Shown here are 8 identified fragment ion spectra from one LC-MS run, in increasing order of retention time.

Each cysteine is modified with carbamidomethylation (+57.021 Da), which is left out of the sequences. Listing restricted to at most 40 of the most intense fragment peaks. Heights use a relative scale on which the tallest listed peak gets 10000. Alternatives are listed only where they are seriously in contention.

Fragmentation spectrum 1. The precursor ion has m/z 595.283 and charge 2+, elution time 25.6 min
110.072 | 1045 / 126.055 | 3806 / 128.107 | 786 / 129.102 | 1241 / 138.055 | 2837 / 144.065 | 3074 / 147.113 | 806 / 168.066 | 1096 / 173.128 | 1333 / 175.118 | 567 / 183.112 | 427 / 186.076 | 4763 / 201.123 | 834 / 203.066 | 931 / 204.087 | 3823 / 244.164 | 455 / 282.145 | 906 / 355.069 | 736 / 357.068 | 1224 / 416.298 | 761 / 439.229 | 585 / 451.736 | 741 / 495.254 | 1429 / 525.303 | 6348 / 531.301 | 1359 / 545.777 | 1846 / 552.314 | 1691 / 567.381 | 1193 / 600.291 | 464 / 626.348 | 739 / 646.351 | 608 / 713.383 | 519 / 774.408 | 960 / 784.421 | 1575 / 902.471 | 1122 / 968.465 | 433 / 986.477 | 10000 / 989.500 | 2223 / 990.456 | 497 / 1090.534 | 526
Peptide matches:
1. SDASTPPSPK with O-linked sugar of composition HexNAc1 (+203.079 Da) (unlocalised) [90%]
Marked peaks:
147.113 → y1
244.164 → y2
525.303 → y5
626.348 → y6
713.383 → y7
784.421 → y8
203.066 → b2
129.102 → y1-H2O
138.055 → ox HexNAc fragment
144.065 → ox HexNAc fragment
168.066 → ox HexNAc-2H2O
186.076 → ox HexNAc-H2O
204.087 → ox HexNAc
986.477 → Y0
282.145 → PPS internal

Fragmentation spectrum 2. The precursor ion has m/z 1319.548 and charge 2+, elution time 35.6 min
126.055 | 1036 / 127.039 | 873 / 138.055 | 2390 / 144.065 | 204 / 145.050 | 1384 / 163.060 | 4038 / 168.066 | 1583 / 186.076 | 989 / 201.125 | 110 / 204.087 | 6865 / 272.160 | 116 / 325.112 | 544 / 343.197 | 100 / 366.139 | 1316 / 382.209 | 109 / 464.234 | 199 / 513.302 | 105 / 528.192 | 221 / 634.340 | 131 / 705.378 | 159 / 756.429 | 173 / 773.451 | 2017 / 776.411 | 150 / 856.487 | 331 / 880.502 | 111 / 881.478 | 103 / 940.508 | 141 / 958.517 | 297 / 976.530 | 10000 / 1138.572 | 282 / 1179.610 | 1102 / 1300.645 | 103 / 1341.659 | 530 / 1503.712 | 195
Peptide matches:
1. SLAAGLN(HexNAc2Hex9)K [90%]
Marked peaks:
201.125 → b2
272.160 → b3
343.197 → b4
513.302 → b6
382.209 → b5-H2O
138.055 → ox HexNAc fragment
144.065 → ox HexNAc fragment
168.066 → ox HexNAc-2H2O
186.076 → ox HexNAc-H2O
204.087 → ox HexNAc
366.139 → ox HexHexNAc
528.192 → ox Hex2HexNAc
773.451 → Y0
976.530 → Y1
1179.610 → Y2
1341.659 → Y3
1503.712 → Y4

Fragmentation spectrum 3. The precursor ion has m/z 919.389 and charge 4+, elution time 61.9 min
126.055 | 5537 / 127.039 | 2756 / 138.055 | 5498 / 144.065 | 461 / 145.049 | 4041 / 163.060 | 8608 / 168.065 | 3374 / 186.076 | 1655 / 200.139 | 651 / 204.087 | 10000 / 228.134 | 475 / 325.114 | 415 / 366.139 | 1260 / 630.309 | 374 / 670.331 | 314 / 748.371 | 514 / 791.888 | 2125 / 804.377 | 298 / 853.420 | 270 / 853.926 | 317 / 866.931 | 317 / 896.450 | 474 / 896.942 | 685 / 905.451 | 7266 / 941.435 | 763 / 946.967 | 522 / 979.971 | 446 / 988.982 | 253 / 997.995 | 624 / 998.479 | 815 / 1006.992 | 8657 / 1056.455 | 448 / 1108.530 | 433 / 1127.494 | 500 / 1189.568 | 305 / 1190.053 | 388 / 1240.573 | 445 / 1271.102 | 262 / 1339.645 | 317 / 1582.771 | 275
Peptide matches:
1. N(HexNAc2Hex9)ISGVVLADHSGSFHNR [90%]
Marked peaks:
804.377 → y7
941.435 → y8
1056.455 → y9
1127.494 → y10
1240.573 → y11
1339.645 → y12
670.331 → y12²⁺
748.371 → y14²⁺
1582.771 → y15
791.888 → y15²⁺
228.134 → b2
200.139 → a2
138.055 → ox HexNAc fragment
144.065 → ox HexNAc fragment
168.065 → ox HexNAc-2H2O
186.076 → ox HexNAc-H2O
204.087 → ox HexNAc
366.139 → ox HexHexNAc
905.451 → Y0²⁺
1006.992 → Y1²⁺
1108.530 → Y2²⁺
1189.568 → Y3²⁺

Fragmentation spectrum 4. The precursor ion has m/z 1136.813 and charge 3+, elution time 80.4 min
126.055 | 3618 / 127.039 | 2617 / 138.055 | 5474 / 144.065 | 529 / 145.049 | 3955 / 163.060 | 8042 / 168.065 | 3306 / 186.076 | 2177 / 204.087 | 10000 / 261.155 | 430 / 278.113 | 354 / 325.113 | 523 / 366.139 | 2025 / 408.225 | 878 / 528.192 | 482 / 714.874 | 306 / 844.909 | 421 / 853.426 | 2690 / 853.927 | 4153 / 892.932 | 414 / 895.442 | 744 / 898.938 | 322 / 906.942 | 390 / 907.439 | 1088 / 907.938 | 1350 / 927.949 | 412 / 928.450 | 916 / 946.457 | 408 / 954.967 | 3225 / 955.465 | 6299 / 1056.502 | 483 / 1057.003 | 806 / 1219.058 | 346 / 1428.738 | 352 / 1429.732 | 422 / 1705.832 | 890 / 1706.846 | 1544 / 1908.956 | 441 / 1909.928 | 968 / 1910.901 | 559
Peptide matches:
1. N(HexNAc2Hex8)YTADYDKTLIFNK [90%]
Marked peaks:
261.155 → y2
408.225 → y3
1428.738 → y12
714.874 → y12²⁺
278.113 → b2
138.055 → ox HexNAc fragment
144.065 → ox HexNAc fragment
168.065 → ox HexNAc-2H2O
186.076 → ox HexNAc-H2O
204.087 → ox HexNAc
366.139 → ox HexHexNAc
528.192 → ox Hex2HexNAc
853.426 → Y0²⁺
954.967 → Y1²⁺
1056.502 → Y2²⁺
1705.832 → Y0
853.927 → Y0²⁺ iso1
955.465 → Y1²⁺ iso1
1057.003 → Y2²⁺ iso1
1429.732 → y12 iso1
1706.846 → Y0 iso1

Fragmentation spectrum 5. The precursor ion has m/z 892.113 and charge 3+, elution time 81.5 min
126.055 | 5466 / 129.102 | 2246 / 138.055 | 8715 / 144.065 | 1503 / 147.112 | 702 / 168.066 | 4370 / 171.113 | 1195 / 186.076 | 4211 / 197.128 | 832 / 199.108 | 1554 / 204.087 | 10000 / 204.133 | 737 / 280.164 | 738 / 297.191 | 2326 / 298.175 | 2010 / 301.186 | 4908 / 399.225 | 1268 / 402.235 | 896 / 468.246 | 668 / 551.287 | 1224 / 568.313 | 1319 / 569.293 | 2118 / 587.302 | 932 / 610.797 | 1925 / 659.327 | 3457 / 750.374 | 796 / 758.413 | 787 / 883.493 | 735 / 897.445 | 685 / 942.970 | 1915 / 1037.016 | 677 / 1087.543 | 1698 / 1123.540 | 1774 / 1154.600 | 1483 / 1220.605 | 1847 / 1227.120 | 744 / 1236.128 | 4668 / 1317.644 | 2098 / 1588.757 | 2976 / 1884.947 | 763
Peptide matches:
1. TPVTSTPAKPSSPPPEFSFNTPGK with O-linked sugar of composition HexNAc1 (+203.079 Da); the site is not settled [90%]
Marked peaks:
147.112 → y1
204.133 → y2
301.186 → y3
402.235 → y4
750.374 → y7
897.445 → y8
1123.540 → y10
1220.605 → y11
610.797 → y11²⁺
1317.644 → y12
659.327 → y12²⁺
1588.757 → y15
1884.947 → y18
942.970 → y18²⁺
1037.016 → y20²⁺
1087.543 → y21²⁺
199.108 → b2
298.175 → b3
399.225 → b4
587.302 → b6
883.493 → b9
1154.600 → b12
129.102 → y1-H2O
280.164 → b3-H2O
468.246 → b5-H2O
569.293 → b6-H2O
171.113 → a2
138.055 → ox HexNAc fragment
144.065 → ox HexNAc fragment
168.066 → ox HexNAc-2H2O
186.076 → ox HexNAc-H2O
204.087 → ox HexNAc
1236.128 → Y0²⁺
197.128 → PV internal
297.191 → PAK internal

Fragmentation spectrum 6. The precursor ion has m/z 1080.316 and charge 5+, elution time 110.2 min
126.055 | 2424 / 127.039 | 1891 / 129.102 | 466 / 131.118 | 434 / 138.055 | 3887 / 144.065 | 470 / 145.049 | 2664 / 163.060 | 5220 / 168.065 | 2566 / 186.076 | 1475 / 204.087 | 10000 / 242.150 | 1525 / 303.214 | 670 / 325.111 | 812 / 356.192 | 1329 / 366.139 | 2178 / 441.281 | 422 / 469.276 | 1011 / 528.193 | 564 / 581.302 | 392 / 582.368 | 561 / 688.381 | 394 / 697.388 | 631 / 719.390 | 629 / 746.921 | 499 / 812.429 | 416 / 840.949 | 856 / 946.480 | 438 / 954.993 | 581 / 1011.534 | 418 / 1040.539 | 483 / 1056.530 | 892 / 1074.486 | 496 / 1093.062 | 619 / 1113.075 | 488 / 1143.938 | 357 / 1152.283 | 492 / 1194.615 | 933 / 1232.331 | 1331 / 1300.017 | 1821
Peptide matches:
1. IQNILSEKPSVTTVYINN(HexNAc2Hex8)GSVLQGSSVATIYDRK [90%]
Marked peaks:
303.214 → y2
581.302 → y4
719.390 → y13²⁺
812.429 → y15²⁺
840.949 → y16²⁺
954.993 → y18²⁺
1011.534 → y19²⁺
1093.062 → y20²⁺
1194.615 → y33³⁺
242.150 → b2
356.192 → b3
469.276 → b4
582.368 → b5
129.102 → y1-H2O
946.480 → y18-NH3²⁺
697.388 → b13-H2O²⁺
746.921 → b14-H2O²⁺
441.281 → a4
138.055 → ox HexNAc fragment
144.065 → ox HexNAc fragment
168.065 → ox HexNAc-2H2O
186.076 → ox HexNAc-H2O
204.087 → ox HexNAc
366.139 → ox HexHexNAc
528.193 → ox Hex2HexNAc
1232.331 → Y0³⁺
1300.017 → Y1³⁺

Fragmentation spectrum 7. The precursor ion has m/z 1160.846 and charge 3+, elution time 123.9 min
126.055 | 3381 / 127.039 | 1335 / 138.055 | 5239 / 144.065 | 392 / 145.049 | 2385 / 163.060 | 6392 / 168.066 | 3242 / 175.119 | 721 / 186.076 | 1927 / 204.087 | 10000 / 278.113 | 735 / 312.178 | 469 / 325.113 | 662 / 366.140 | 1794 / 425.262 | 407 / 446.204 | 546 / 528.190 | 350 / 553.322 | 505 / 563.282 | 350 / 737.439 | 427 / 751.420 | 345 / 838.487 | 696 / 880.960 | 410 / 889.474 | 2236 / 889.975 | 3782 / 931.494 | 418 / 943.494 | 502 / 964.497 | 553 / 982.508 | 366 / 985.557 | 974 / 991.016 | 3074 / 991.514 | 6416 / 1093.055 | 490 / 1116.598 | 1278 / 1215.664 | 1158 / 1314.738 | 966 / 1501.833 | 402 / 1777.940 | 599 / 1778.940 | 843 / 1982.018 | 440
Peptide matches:
1. N(HexNAc2Hex8)YSVVVMFTALQLHR [90%]
Marked peaks:
175.119 → y1
312.178 → y2
425.262 → y3
553.322 → y4
737.439 → y6
838.487 → y7
985.557 → y8
1116.598 → y9
1215.664 → y10
1314.738 → y11
278.113 → b2
563.282 → b5
446.204 → b4-H2O
138.055 → ox HexNAc fragment
144.065 → ox HexNAc fragment
168.066 → ox HexNAc-2H2O
186.076 → ox HexNAc-H2O
204.087 → ox HexNAc
366.140 → ox HexHexNAc
528.190 → ox Hex2HexNAc
889.474 → Y0²⁺
991.016 → Y1²⁺
1777.940 → Y0
889.975 → Y0²⁺ iso1
991.514 → Y1²⁺ iso1
1778.940 → Y0 iso1

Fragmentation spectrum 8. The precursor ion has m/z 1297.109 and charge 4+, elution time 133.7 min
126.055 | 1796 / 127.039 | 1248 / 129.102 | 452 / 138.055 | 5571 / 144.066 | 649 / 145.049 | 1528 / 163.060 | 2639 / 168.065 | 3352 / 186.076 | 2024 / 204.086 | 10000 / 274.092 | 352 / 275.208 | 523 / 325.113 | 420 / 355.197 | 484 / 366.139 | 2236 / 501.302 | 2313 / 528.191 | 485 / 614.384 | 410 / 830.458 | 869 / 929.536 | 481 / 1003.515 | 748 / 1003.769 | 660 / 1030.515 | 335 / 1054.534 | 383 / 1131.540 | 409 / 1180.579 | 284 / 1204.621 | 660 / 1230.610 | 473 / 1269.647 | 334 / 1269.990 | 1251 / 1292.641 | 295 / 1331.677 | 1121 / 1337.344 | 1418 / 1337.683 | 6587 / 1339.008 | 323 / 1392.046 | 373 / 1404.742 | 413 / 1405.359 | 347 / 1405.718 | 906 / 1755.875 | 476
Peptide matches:
1. KPLSQEFEAYVNASGEHGIVVFSLGSMVSEIPEKK, glycosylated (about 1378 Da of glycan, composition uncertain) [90%]
Marked peaks:
275.208 → y2
501.302 → y4
614.384 → y5
830.458 → y7
929.536 → y8
1204.621 → y11
1404.742 → y13
1030.515 → b9
1292.641 → b11
129.102 → y1-H2O
138.055 → ox HexNAc fragment
144.066 → ox HexNAc fragment
168.065 → ox HexNAc-2H2O
186.076 → ox HexNAc-H2O
204.086 → ox HexNAc
366.139 → ox HexHexNAc
528.191 → ox Hex2HexNAc
1269.647 → Y0³⁺
1337.344 → Y1³⁺
355.197 → PEK internal
1269.990 → Y0³⁺ iso1

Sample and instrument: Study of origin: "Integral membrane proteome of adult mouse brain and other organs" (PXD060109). Sample source (organism): Mus musculus. Label-free quantitative proteomics of integral membrane fractions from brain and other organs of adult wild-type mice, used to compare the abundance of calcium transport systems (PMCA, NCX, SERCA) across tissues. There is one run per tissue. The sample: genotype: wild type; material: intestine; extract: integral membrane fraction (carbonate-extracted); time: adult. Digestion protease: trypsin.